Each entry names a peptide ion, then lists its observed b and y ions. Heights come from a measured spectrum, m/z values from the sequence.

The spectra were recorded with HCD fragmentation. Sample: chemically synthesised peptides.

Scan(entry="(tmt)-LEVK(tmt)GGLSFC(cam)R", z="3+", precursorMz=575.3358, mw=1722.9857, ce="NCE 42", mz_array=[175.1190,335.1496,343.2543,464.8152,472.2969,482.2180,493.3260,521.8367,569.2501,571.3653,577.3211,578.3787,621.8947,626.8553,691.3766,695.4290,739.3556,775.4443,796.3770], intensity_array=[100,13,74,18,86,11,9,67,15,30,19,50,72,26,28,9,7,22,41], assignment=["y(1)","y(2)","b(1)","b(4)^2+","b(2)","y(3)","b(5)^2+","b(6)^2+","y(4)","b(3)","y(8)^2+","b(7)^2+","b(8)^2+","y(9)^2+","y(10)^2+","b(9)^2+","y(6)","b(10)^2+","y(7)"])

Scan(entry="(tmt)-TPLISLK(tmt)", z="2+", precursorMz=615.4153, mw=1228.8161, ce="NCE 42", mz_array=[331.2179,376.2757,428.2707,489.3598,541.3547,576.3918,654.4388,689.4759,741.4708,802.5599,854.5549,899.6127], intensity_array=[100,64,2,29,32,71,14,29,12,8,2,41], assignment=["b(1)","y(1)","b(2)","y(2)","b(3)","y(3)","b(4)","y(4)","b(5)","y(5)","b(6)","y(6)"])

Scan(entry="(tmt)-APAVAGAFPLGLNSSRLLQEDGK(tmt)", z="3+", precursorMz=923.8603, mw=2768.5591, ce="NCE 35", mz_array=[301.2073,376.2757,398.2601,433.2972,469.2972,548.3242,568.3656,594.3509,637.8669,639.4027,677.3668,681.3829,696.4242,738.4044,767.4613,794.9464,805.4253,823.4572,869.9937,879.9992,918.5094,926.5358,928.5256,983.0778,1002.0598,1031.5934,1037.5784,1047.1071,1066.0891,1101.6077,1111.6284,1124.6665,1151.1418,1169.1418,1181.6880,1186.6604,1197.6526,1235.1868,1274.7266,1294.7721,1361.7587,1475.8015,1645.9071,1856.0439], intensity_array=[94,6,4,73,17,10,23,1,2,14,7,3,9,2,20,2,9,6,6,2,18,1,39,2,18,8,8,2,29,38,4,3,12,39,3,7,1,100,1,2,1,3,3,8], assignment=["b(1)","y(1)","b(2)","y(2)","b(3)","y(3)","b(4)","y(8)^2+","y(9)^2+","b(5)","y(4)","y(10)^2+","b(6)","y(11)^2+","b(7)","y(12)^2+","y(5)","y(13)^2+","b(16)^2+","y(14)^2+","y(6)","b(17)^2+","y(15)^2+","b(18)^2+","y(16)^2+","y(7)","y(17)^2+","b(19)^2+","y(18)^2+","y(19)^2+","b(20)^2+","b(10)","y(20)^2+","b(21)^2+","b(11)","y(21)^2+","b(22)^2+","y(22)^2+","y(9)","b(12)","y(10)","y(11)","y(13)","y(15)"])

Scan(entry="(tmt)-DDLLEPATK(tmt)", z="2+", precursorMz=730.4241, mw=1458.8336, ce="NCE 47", mz_array=[323.2103,345.1971,376.2757,460.2241,477.3234,548.3605,573.3082,645.4133,686.3922,774.4559,815.4348], intensity_array=[2,20,14,100,10,4,26,15,10,1,5], assignment=["y(4)^2+","b(1)","y(1)","b(2)","y(2)","y(3)","b(3)","y(4)","b(4)","y(5)","b(5)"])

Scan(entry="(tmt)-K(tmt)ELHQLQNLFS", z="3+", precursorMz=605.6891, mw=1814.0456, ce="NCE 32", mz_array=[106.0499,253.1183,358.7390,415.2810,483.8105,547.8398,604.3818,668.4111,725.4326,781.9746,966.6136], intensity_array=[2,22,4,6,45,65,61,47,100,27,4], assignment=["y(1)","y(2)","b(2)^2+","b(3)^2+","b(4)^2+","b(5)^2+","b(6)^2+","b(7)^2+","b(8)^2+","b(9)^2+","b(4)"])

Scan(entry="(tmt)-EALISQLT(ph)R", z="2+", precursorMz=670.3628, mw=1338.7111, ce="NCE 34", mz_array=[175.1190,359.2128,430.2499,543.3340,656.4180,743.4501,871.5087,981.5129,984.5927], intensity_array=[92,45,41,100,68,25,32,16,19], assignment=["y(1)","b(1)","b(2)","b(3)","b(4)","b(5)","b(6)","y(8)","b(7)"])

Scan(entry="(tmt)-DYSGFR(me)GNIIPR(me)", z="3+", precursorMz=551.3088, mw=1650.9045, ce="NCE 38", mz_array=[189.1346,200.1394,286.1874,345.1971,399.2714,427.2720,485.2532,508.2605,512.3555,513.7639,529.3169,570.7854,572.8329,595.2925,626.3984,627.3275,652.3140,654.3646,683.4199,683.8694,732.3959,799.3824], intensity_array=[87,5,67,66,42,4,10,19,37,5,8,80,10,24,23,83,85,75,100,48,5,39], assignment=["y(1)","y(3)^2+","y(2)","b(1)","y(3)","y(7)^2+","b(6)^2+","b(2)","y(4)","b(7)^2+","y(9)^2+","b(8)^2+","y(10)^2+","b(3)","y(5)","b(9)^2+","b(4)","y(11)^2+","y(6)","b(10)^2+","b(11)^2+","b(5)"])

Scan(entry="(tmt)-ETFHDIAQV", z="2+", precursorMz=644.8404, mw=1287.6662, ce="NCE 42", mz_array=[118.0863,246.1448,359.2128,372.6975,430.2110,460.2605,486.7531,522.2716,607.3289,744.3878,859.4147], intensity_array=[1,1,11,22,100,18,3,2,53,3,14], assignment=["y(1)","y(2)","b(1)","b(4)^2+","b(5)^2+","b(2)","b(6)^2+","b(7)^2+","b(3)","b(4)","b(5)"])

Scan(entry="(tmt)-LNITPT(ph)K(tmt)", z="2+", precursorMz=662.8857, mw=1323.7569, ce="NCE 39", mz_array=[343.2543,376.2757,457.2972,570.3813,671.4290,949.4957], intensity_array=[83,94,100,61,87,3], assignment=["b(1)","y(1)","b(2)","b(3)","b(4)","b(6)"])

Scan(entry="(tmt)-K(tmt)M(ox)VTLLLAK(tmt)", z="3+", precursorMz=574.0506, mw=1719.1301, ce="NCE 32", mz_array=[294.2177,367.7354,376.2757,417.2696,447.3128,467.7934,524.3354,580.8775,637.4196,672.9381,673.4810,786.5651,887.6127], intensity_array=[9,8,46,21,100,49,81,88,45,14,53,22,19], assignment=["b(1)^2+","b(2)^2+","y(1)","b(3)^2+","y(2)","b(4)^2+","b(5)^2+","b(6)^2+","b(7)^2+","b(8)^2+","y(4)","y(5)","y(6)"])

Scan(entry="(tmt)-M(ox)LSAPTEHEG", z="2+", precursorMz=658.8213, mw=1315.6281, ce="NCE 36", mz_array=[205.0819,342.1408,377.2056,471.1834,490.2897,556.7840,572.2311,577.3217,621.3053,648.3588,669.2839,740.3210,745.4116,827.3530,846.4592,940.4371,975.5018], intensity_array=[3,100,14,9,9,39,3,22,18,74,18,5,2,3,15,2,63], assignment=["y(2)","y(3)","b(1)","y(4)","b(2)","b(8)^2+","y(5)","b(3)","b(9)^2+","b(4)","y(6)","y(7)","b(5)","y(8)","b(6)","y(9)","b(7)"])

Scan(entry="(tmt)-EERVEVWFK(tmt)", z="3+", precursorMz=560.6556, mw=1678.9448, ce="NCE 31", mz_array=[262.1757,322.6819,355.2154,359.2128,372.2161,376.2757,436.7374,486.2716,488.2554,518.8051,523.3442,579.3113,596.8557,652.8455,661.3770,709.4235,808.4919,872.4675,937.5345,971.5359,1036.6029,1157.6152,1304.6836], intensity_array=[4,28,8,29,6,81,84,21,9,5,100,15,17,17,46,75,39,6,10,6,13,4,4], assignment=["y(2)^2+","b(3)^2+","y(3)^2+","b(1)","b(4)^2+","y(1)","b(5)^2+","b(6)^2+","b(2)","y(6)^2+","y(2)","b(7)^2+","y(7)^2+","b(8)^2+","y(8)^2+","y(3)","y(4)","b(5)","y(5)","b(6)","y(6)","b(7)","b(8)"])